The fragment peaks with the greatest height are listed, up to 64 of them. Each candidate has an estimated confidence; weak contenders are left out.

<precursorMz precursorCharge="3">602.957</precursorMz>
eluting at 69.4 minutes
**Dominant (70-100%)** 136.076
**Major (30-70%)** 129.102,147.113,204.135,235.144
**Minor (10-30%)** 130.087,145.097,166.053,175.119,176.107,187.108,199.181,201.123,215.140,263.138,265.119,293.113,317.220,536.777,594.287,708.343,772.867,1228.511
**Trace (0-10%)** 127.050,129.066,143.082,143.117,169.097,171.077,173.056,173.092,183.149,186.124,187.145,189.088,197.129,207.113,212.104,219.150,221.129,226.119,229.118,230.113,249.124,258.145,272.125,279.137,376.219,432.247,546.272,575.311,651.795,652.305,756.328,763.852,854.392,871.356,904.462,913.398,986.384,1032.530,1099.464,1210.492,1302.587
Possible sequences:
1. VYEIDDGTRNPDDLGK [99%]
Mods: none
Theoretical neutral mass: 1805.8432 Da
Cleavages seen: 10 of 15
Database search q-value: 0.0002
Protein match: SCAVenger receptor (CD36 family) related (scav-2, G5EBM7)
Position in protein: 248-263
Stretches of unproven order: G7-D12
Ion assignments: y1 147.113; y2 204.135; y3 317.220; y4 432.247; y10++ 536.777; y11++ 594.287; y12 1302.587; y12++ 651.795; y13++ 708.343; y14++ 772.867; y15++ 854.392; b2 263.138; y1-H2O 129.102; y1-NH3 130.087; y2-H2O 186.124; y2-NH3 187.108; y14-H2O++ 763.852; a2 235.144; DG internal 173.056; ID-CO internal 201.123; NP internal 212.104; ID internal 229.118; YE-CO internal 265.119; YE internal 293.113; imm(Y) 136.076

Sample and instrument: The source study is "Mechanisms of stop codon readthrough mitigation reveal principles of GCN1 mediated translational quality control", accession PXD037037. Species in the dataset: Caenorhabditis elegans and Homo sapiens. Peptides were produced with trypsin as the protease. Spectra were recorded on Q Exactive HF using HCD fragmentation.